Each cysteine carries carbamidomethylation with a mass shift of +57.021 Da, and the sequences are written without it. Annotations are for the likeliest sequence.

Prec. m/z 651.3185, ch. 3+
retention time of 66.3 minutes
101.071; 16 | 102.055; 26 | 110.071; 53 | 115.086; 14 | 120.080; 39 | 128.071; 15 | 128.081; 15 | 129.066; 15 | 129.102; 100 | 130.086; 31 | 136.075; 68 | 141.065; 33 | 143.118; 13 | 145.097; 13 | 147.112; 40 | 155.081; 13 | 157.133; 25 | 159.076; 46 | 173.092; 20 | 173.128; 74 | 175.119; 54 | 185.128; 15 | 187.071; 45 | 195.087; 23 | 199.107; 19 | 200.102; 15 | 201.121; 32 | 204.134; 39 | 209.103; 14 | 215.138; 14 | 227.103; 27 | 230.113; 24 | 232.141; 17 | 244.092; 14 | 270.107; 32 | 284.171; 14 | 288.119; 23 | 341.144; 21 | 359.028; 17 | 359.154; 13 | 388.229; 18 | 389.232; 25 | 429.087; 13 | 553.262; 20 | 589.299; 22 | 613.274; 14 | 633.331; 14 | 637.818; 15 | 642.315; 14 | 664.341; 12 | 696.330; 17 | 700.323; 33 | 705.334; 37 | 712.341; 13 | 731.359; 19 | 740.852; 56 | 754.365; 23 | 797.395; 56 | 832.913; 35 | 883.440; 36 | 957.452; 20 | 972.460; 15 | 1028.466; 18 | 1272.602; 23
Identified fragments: 147.112 = y1 | 204.134 = y2 | 553.262 = y5 | 700.323 = y6 | 957.452 = y8 | 1272.602 = y11 | 705.334 = y12 2+ | 740.852 = y13 2+ | 797.395 = y14 2+ | 832.913 = y15 2+ | 883.440 = y16 2+ | 187.071 = b2 | 288.119 = b3 | 359.154 = b4 | 129.102 = y1-H2O | 130.086 = y1-NH3 | 696.330 = y12-H2O 2+ | 270.107 = b3-H2O | 341.144 = b4-H2O | 159.076 = a2 | 145.097 = internal TA-CO | 155.081 = internal TA-H2O | 157.133 = internal AI-CO | 173.092 = internal TA | 173.128 = internal SL-CO | 185.128 = internal AI | 201.121 = internal SL | 209.103 = internal AH | 102.055 = E immonium | 110.071 = H immonium | 120.080 = F immonium | 136.075 = Y immonium
Candidates, best first: {"ADTAIAHSLDKEFGYEGK": "99%"}
Chemical formula: C86H130N22O30; Precursor error: +0.7 ppm; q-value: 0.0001; Order taken from the database: A1-D2, S8-D10, K11-E12, G14-E16

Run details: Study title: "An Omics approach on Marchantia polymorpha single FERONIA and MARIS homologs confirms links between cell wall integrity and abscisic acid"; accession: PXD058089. Taxon: Marchantia polymorpha. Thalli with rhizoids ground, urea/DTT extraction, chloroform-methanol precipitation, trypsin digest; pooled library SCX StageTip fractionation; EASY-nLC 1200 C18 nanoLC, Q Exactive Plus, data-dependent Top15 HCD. The sample: run type: fraction series; material: thallus with rhizoids; pooled conditions: Tak-1, Tak-2, Mpfer-1, Mpmri-1; extract: strong cation exchange fractionation; fraction: SCX fraction 8. Digestion enzyme: trypsin. Run on Q Exactive Plus, fragmented with HCD.